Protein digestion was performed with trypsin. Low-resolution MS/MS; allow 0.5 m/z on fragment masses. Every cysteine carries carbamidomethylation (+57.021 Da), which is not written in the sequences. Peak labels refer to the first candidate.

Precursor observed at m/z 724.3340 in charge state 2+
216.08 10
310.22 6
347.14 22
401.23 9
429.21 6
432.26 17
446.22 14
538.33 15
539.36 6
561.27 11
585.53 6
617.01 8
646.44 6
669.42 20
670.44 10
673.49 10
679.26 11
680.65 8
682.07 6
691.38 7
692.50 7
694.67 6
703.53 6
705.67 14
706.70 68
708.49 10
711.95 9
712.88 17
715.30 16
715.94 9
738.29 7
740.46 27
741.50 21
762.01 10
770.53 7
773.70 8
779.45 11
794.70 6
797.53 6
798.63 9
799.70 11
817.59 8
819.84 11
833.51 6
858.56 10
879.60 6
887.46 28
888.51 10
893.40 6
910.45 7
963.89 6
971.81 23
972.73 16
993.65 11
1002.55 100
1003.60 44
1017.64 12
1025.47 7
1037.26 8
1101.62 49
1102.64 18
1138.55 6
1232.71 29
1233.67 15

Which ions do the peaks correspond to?
310.22 y2 +YK
538.33 y4 +DI
669.42 y5 +M
740.46 y6 +A
887.46 y7 +F
1002.55 y8 +D
1101.62 y9 +V
1232.71 y10 +M
617.01 y10++
216.08 b2 +TN
347.14 b3 +M
446.22 b4 +V
561.27 b5 +D
708.49 b6 +F
779.45 b7 +A
910.45 b8 +M
1025.47 b9 +D
1138.55 b10 +I
429.21 b4-NH3
691.38 b6-NH3
893.40 b8-NH3
715.30 precursor-H2O++
539.36 y4 13C
670.44 y5 13C
888.51 y7 13C
1003.60 y8 13C
1102.64 y9 13C
1233.67 y10 13C

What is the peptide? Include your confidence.
1) TNMVDFAMDIYK - very high

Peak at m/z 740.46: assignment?
m/z 740.46 corresponds to y6, i.e. the last 6 residues (AMDIYK), charge 1+.

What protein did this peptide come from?
Eukaryotic translation initiation factor 3 subunit E (CHLRE_12g498100v5, A8JGK5), residues 50 to 61.

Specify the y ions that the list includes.
y2, y4, y5, y6, y7, y8, y9 and y10.

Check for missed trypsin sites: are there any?
The peptide contains none.